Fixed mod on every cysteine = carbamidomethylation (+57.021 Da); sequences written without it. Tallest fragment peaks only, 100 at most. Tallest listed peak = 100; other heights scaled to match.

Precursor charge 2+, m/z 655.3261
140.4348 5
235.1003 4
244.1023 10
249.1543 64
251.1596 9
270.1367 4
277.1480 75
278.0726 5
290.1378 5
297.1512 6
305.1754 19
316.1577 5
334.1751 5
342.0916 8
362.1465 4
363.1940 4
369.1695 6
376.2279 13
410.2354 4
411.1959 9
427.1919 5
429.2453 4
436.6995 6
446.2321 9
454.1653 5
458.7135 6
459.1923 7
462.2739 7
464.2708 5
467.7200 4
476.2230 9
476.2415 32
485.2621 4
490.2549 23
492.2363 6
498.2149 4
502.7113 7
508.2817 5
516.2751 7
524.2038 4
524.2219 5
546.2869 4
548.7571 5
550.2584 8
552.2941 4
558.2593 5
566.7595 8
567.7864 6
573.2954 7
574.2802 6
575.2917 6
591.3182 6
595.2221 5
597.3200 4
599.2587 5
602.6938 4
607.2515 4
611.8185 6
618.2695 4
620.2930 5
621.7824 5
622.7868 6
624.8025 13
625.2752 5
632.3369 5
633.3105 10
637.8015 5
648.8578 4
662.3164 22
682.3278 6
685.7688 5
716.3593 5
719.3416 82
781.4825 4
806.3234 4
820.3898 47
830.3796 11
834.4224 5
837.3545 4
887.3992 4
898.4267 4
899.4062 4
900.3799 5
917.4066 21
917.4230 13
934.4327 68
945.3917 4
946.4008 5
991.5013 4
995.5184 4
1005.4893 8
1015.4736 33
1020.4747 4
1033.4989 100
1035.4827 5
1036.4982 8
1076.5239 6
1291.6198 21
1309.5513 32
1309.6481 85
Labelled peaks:
m/z 305.1754: y3 +TGK
m/z 476.2415: y5 +NG
m/z 662.3164: y6 +W
m/z 719.3416: y7 +G
m/z 820.3898: y8 +T
m/z 934.4327: y9 +N
m/z 467.7200: y9^2
m/z 1033.4989: y10 +V
m/z 277.1480: b2 +YL
m/z 376.2279: b3 +V
m/z 490.2549: b4 +N
m/z 591.3182: b5 +T
m/z 834.4224: b7 +GW
m/z 1005.4893: b9 +NG
m/z 917.4066: y9-NH3
m/z 458.7135: y9-H2O^2
m/z 1015.4736: y10-H2O
m/z 573.2954: b5-H2O
m/z 574.2802: b5-NH3
m/z 249.1543: a2
m/z 1309.6481: precursor
Ranked matches:
* YLVNTGWNGTGK | 99%
Calculated mass: 1308.6463 Da
Mass error: -6.6 ppm
Explained intensity: 60%
Backbone bonds with an ion: 7 of 11
Peptide ends: one end was not made by the enzyme

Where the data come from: Proteolysis was carried out with trypsin.